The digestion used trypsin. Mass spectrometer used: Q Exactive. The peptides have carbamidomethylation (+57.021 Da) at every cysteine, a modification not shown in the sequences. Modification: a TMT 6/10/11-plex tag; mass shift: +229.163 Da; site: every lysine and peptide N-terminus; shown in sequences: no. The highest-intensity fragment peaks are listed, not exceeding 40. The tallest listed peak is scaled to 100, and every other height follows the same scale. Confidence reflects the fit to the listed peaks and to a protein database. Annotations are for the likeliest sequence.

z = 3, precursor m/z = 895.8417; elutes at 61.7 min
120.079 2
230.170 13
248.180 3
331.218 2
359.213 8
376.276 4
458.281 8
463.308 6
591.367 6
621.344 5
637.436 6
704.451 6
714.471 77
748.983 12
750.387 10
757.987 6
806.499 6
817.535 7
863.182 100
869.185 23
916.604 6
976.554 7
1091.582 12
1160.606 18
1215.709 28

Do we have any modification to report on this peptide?
Yes, the peptide bears phosphorylation on S8.

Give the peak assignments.
y1 +K	376.276
y2 +S	463.308
y3 +Q	591.367
y4 +L	704.451
y5 +L	817.535
y6 +V	916.604
y7^2+ +K	637.436
y9^2+ +PG	714.471
b1 +E	359.213
b2 +V	458.281
b3 +Y	621.344
b4 +E	750.387
b6 +LL	976.554
b7 +D	1091.582
y10-98^2+	748.983
y11-98^2+	806.499
b8-98	1160.606
a1	331.218
prec-98^3+	863.182
cleaved tag	230.170

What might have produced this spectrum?
EVYELLDS(ph)PGKVLLQSK
Estimated confidence: 0.99

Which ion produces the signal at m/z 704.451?
That peak, m/z 704.451, is y4: the last 4 residues (LQSK), charge 1+.